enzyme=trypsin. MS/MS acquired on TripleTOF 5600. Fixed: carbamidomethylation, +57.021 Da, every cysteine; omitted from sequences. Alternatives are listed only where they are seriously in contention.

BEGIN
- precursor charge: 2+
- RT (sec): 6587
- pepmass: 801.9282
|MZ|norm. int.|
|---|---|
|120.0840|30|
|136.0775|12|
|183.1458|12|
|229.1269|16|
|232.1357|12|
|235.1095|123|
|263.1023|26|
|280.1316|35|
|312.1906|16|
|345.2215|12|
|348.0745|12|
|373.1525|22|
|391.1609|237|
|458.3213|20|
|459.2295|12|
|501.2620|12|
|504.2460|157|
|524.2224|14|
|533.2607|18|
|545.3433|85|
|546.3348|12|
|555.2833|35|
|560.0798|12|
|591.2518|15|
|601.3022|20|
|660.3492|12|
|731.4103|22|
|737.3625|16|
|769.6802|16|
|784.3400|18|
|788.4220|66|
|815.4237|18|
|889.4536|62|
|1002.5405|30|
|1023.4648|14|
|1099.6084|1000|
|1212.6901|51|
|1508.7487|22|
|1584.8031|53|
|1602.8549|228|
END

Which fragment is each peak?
{"y3": 345.2215, "y5": 545.3433, "y7": 731.4103, "y8": 788.4220, "y10": 1002.5405, "y11": 1099.6084, "y12": 1212.6901, "b2": 263.1023, "b3": 391.1609, "b4": 504.2460, "b5": 601.3022, "b7": 815.4237, "b3-H2O": 373.1525, "a2": 235.1095, "precursor": 1602.8549, "internal-PLT": 312.1906}

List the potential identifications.
DFQIPLTGADSIIGR [almost certain]

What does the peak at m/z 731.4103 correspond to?
m/z 731.4103 is y7: the last 7 residues (ADSIIGR), charge 1+.

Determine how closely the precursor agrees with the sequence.
Calculation gives m/z 801.9279, hence an error of +0.3 ppm.